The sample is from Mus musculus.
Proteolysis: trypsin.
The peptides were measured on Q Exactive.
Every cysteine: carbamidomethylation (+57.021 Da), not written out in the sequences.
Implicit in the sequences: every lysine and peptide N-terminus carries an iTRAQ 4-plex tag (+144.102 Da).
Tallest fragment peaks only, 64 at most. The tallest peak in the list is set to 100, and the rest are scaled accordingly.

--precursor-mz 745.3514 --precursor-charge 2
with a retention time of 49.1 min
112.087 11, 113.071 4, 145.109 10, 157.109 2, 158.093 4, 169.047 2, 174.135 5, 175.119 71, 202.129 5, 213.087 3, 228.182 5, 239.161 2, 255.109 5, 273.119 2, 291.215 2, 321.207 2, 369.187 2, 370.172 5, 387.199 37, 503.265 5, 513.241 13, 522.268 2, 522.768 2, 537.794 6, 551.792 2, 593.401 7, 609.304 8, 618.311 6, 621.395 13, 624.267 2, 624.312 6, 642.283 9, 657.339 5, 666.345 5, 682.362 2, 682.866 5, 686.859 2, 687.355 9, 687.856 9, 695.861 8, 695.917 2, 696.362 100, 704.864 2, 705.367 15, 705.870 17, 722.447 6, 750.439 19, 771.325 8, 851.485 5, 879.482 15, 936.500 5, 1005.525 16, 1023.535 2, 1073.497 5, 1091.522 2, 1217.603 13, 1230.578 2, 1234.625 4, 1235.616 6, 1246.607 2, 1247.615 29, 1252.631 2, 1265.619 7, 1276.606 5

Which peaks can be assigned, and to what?
175.119  y1
387.199  y3
202.129  b1
621.395  b3
750.439  b4
879.482  b5
936.500  b6
157.109  y1-H2O
158.093  y1-NH3
273.119  y2-NH3
369.187  y3-H2O
370.172  y3-NH3
513.241  y5-H3PO4
642.283  y6-H3PO4
771.325  y7-H3PO4
522.268  y8-H3PO4++
1005.525  b7-H3PO4
503.265  b7-H3PO4++
551.792  b8-H3PO4++
1217.603  b9-H3PO4
609.304  b9-H3PO4++
174.135  a1
321.207  a2
593.401  a3
722.447  a4
851.485  a5
696.362  p-H3PO4++
213.087  int. PD
112.087  R-NH3 immonium
145.109  tag ion
522.768  y8-H3PO4++ 13C

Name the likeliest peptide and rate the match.
GFKEEGS[Phospho]PDR, probability 99%

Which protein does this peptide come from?
Golgin subfamily A member 3 (Golga3, P55937), residues 54 to 63.